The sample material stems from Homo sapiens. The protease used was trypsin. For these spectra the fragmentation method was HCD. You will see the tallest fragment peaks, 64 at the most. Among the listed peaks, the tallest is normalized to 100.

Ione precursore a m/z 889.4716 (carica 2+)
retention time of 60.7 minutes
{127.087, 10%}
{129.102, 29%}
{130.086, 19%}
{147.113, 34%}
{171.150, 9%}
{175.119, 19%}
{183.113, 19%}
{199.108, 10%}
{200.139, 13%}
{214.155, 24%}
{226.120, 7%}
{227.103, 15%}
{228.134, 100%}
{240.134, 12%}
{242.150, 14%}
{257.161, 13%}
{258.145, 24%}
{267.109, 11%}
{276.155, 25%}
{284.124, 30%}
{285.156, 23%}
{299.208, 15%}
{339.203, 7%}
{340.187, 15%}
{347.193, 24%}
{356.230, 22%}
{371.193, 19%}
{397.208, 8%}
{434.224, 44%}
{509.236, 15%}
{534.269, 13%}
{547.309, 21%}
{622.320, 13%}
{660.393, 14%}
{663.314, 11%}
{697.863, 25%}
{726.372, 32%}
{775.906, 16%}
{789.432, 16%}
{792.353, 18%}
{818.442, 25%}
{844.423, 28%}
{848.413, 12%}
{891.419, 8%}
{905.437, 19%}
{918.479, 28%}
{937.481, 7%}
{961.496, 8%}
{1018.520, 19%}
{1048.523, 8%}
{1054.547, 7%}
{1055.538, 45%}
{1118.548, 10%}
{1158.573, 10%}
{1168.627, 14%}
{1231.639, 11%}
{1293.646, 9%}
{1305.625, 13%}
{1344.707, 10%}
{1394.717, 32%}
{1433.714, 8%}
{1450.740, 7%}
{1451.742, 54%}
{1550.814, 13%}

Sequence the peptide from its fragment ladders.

Precursor m/z = 889.4716, charge = 2+, neutral mass = 1776.929 Da.

y fragments, read from the C-terminus, starting with one water and one proton (19.018):
y1 147.113: +128.095 = K
y2 276.155: +129.042 = E
y3 347.193: +71.038 = A
y4 434.224: +87.031 = S
y5 547.309: +113.085 = L/I
y6 660.393: +113.084 = L/I
y7 789.432: +129.039 = a mass that would fit E
y8 918.479: +129.047 = E
y9 1055.538: +137.059 = H
y10 1168.627: +113.089 = L/I
y12 1394.717: +226.090 = a gap consistent with E + P
y13 1451.742: +57.025 = G
y14 1550.814: +99.072 = V
Spacing between the final y ion and MH+: 227.12 = a gap consistent with A + R, or L/I + N, or Q + V

b ions in order from the N-terminus, measured from a proton (1.007):
b(n) 228.134: +227.127 = a gap consistent with A + R, or L/I + N, or Q + V
b(n) 1118.548: +890.414 = a gap, not read here
b(n) 1231.639: +113.091 = L/I
b(n) 1344.707: +113.068 = L/I

So far the sequence reads [gap 227.127]VG[gap 226.090]LHE[gap 129.039]LLSAEK, with masses in place of the unread parts. Each L may be isoleucine.

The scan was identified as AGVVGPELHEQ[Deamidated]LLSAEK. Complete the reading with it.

227.127 Da is AGV, whose residues add up to 227.127.
226.090 Da is PE, whose residues add up to 226.095.
129.039 Da is Q[Deamidated], whose residues add up to 129.043.
Its calculated mass is 1776.926 Da, and the precursor gives 1776.929.

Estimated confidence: secure
Peak identities: b3 (228.134) | y13 (1451.742) | y9 (1055.538) | y4 (434.224) | y1 (147.113) | y12 (1394.717) | y13++ (726.372) | GPE internal (284.124) | y1-H2O (129.102) | y8 (918.479) | y2 (276.155) | y12++ (697.863) | y2-H2O (258.145) | y3 (347.193) | y5 (547.309) | y1-NH3 (130.086) | y14++ (775.906) | y7 (789.432) | PEL internal (340.187) | ELHE internal (509.236) | PE internal (227.103) | y6 (660.393) | y10 (1168.627) | a3 (200.139) | y14 (1550.814) | HE internal (267.109) | b12 (1231.639) | PE-CO internal (199.108) | b11 (1118.548) | b13 (1344.707) | GPEL internal (397.208)